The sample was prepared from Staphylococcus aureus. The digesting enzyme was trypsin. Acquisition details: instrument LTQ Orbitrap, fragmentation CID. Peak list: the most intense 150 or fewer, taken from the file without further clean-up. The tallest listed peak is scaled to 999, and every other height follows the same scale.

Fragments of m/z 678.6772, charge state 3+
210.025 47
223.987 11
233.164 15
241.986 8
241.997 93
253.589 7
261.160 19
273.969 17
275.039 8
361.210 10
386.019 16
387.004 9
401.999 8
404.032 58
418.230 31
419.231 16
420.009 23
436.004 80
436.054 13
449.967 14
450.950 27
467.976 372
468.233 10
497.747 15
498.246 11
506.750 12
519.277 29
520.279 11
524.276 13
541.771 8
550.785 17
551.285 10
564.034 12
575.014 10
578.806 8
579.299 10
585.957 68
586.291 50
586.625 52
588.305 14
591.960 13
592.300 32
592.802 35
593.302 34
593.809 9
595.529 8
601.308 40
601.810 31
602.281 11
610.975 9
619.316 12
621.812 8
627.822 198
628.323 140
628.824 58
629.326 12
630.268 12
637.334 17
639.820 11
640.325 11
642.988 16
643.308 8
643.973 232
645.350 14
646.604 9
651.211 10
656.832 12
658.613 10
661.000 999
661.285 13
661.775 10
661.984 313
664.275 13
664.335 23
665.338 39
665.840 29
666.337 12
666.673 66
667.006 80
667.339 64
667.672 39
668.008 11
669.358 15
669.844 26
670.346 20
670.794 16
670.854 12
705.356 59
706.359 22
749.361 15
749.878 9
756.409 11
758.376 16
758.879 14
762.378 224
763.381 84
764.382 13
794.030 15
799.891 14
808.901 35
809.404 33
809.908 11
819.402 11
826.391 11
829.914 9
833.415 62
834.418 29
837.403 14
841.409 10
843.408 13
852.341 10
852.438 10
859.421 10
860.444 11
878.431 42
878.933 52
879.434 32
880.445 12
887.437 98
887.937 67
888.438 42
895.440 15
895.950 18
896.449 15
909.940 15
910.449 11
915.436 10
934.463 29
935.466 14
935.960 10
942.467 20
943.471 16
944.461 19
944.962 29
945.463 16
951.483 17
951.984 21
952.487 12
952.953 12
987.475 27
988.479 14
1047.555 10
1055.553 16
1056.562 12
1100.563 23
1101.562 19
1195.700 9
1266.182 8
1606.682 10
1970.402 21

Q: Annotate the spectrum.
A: 762.378 = y7, 887.437 = y17++, 763.381 = y7 isotope, 887.937 = y17++ isotope, 833.415 = y8, 705.356 = y6, 878.933 = y17-H2O++ isotope, 878.431 = y17-H2O++, 888.438 = y17++ 2nd isotope, 879.434 = y17-H2O++ 2nd isotope, 418.230 = y4, 834.418 = y8 isotope, 934.463 = y9, 519.277 = y5, 987.475 = b9, 1100.563 = b10, 706.359 = y6 isotope, 1101.562 = b10 isotope, 261.160 = b2, 419.231 = y4 isotope, 233.164 = a2, 988.479 = b9 isotope, 588.305 = y11++, 935.466 = y9 isotope, 524.276 = y10++, 591.960 = y17+++, 764.382 = y7 2nd isotope, 520.279 = y5 isotope, 602.281 = b5, 841.409 = b8-H2O, 1047.555 = y10, 859.421 = b8, 361.210 = y3, 579.299 = y11-H2O++

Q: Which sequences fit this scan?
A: FLPEDGSLQLTAGWTGDVK
Assignment confidence: confident, 99%
Not ruled out: none in contention